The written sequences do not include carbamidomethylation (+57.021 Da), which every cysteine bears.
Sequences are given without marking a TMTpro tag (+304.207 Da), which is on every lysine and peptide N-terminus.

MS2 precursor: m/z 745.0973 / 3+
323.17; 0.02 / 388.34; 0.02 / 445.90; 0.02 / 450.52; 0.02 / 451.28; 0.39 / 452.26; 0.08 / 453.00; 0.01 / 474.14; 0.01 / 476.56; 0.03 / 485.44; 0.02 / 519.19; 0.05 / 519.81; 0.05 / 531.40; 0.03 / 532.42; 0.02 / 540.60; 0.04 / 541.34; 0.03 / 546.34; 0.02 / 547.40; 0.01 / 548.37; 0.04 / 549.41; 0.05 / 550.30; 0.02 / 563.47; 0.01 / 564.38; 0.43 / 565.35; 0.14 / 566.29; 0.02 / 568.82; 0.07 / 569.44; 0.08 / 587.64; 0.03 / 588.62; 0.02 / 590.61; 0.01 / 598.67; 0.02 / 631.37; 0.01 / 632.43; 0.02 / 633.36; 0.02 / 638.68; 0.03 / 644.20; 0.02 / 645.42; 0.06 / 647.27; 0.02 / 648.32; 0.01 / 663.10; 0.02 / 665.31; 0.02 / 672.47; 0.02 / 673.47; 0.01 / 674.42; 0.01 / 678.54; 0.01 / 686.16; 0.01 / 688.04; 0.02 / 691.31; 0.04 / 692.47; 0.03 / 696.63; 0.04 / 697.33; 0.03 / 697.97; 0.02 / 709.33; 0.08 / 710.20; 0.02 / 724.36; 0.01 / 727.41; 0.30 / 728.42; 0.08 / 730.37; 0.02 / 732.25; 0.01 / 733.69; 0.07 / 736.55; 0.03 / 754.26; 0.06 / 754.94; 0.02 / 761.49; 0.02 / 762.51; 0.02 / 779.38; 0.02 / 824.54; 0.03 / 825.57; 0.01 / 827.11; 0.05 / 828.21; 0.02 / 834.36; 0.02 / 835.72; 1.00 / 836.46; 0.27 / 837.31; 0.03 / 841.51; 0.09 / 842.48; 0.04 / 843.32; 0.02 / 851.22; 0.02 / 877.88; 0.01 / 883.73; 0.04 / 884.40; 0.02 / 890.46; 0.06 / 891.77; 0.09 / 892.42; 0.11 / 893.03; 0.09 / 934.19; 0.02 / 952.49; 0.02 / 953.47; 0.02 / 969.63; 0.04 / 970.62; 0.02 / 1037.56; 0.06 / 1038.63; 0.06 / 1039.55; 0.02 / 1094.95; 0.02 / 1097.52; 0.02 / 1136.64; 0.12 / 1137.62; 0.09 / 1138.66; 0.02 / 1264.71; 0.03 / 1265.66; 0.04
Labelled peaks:
451.28  y1
564.38  y2
727.41  y3
841.51  y4
969.63  y5
549.41  y6++
531.40  b2
890.46  b5
1037.56  b6
1136.64  b7
568.82  b7++
1264.71  b8
835.72  b11++
892.42  b12++
952.49  y5-NH3
452.26  y1 isotope
565.35  y2 isotope
728.42  y3 isotope
842.48  y4 isotope
953.47  y5-NH3 isotope
970.62  y5 isotope
1137.62  b7 isotope
Best match: IITEEFVQQNYLK
How sure: near certain
Elemental formula: C91[13C]14H167N19[15N]4O29
Calculated monoisotopic mass: 2232.2651 Da
Share of listed intensity explained: 58%
Bonds covered: 9 of 12
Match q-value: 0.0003
From protein: Necdin (Ndn, A6JBJ1)
Residues: 238-250
Species: Rattus norvegicus

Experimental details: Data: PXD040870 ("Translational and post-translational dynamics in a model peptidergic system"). Species: Rattus norvegicus. Sample conditions: strain: Sprague Dawley; material: supraoptic nucleus (neuronal cell bodies); group: treatments mixed within TMT plex: control and 48 h water deprivation; fraction: 12. The protease here was trypsin. Mass spectrometer Orbitrap Fusion Lumos, fragmentation CID. Low-resolution MS/MS; allow 0.5 m/z on fragment masses.